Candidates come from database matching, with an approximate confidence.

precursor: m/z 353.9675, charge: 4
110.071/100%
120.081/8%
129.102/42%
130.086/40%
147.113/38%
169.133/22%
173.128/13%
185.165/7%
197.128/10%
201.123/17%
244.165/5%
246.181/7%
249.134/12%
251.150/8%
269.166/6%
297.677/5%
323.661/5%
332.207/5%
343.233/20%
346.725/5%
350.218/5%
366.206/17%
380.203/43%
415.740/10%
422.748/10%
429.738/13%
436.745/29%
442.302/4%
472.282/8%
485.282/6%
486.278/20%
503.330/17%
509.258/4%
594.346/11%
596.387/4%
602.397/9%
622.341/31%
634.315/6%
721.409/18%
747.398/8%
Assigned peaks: y1 (147.11) | y2 (246.18) | y3 (343.23) | y4 (442.30) | y6 2+ (346.73) | b7 (721.41) | b8 2+ (429.74) | b9 2+ (486.28) | y1-H2O (129.10) | y1-NH3 (130.09) | a2 (185.17) | int VP-CO (169.13) | int VP (197.13) | int HL (251.15) | int HLV (350.22) | imm H (110.07)
Putative peptide: VLRSAGHHLVPVK, 99%
Mods: none; Monoisotopic mass: 1411.8412 Da; Mass error: -0.2 ppm; Share of listed intensity explained: 55%; Backbone bonds with an ion: 6 of 12; Protein match: Xaa-Pro aminopeptidase 1 (Xpnpep1, Q6P1B1); Protein positions: 135-147; Protein's organism: Mus musculus; Order taken from the database: V1-H7

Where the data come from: Sample: Mus musculus. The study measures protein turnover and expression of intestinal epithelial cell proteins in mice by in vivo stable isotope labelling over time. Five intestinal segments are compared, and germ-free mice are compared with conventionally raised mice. Conditions of this sample: fraction: SAX fraction pH 11. Peptides were generated by digestion with trypsin. Fragmentation by HCD.